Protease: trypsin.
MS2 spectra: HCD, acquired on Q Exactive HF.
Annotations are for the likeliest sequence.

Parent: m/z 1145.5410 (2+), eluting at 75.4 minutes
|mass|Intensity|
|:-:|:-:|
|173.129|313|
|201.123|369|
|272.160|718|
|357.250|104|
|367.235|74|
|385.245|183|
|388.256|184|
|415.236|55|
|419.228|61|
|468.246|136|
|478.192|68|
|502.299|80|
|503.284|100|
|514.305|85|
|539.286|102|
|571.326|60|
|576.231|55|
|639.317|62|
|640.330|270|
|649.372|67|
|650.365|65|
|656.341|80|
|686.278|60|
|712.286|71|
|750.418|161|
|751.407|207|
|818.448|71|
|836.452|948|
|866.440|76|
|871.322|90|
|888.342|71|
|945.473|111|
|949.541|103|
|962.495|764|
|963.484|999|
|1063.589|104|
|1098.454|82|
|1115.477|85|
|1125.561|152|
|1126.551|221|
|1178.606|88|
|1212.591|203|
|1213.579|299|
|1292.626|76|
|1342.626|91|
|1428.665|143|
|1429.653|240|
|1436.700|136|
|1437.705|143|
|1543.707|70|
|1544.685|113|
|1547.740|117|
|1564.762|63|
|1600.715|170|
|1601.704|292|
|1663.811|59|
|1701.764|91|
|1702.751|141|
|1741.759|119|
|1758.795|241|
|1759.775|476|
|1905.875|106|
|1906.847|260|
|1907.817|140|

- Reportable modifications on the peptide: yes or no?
  Nope.

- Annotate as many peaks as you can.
  173.13 is a_2, 201.12 is b_2, 272.16 is b_3, 357.25 is a_4, 367.24 is b_4-18, 385.25 is b_4, 388.26 is y_4, 419.23 is int LFGT, 478.19 is int DTFN, 502.30 is y_5, 514.31 is b_5-18, 571.33 is b_6-18, 649.37 is y_6, 750.42 is y_7, 945.47 is y_9-17, 962.50 is y_9, 1125.56 is y_10, 1212.59 is y_11, 1428.67 is y_13, 1543.71 is y_14, 1600.72 is y_15, 1701.76 is y_16, 1741.76 is y_17-17, 1758.80 is y_17

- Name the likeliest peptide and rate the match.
    TVALFGTGDSESYPDTFNGALK, probability 99%

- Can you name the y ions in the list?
  y4, y5, y6, y7, y9, y10, y11, y13, y14, y15, y16 and y17.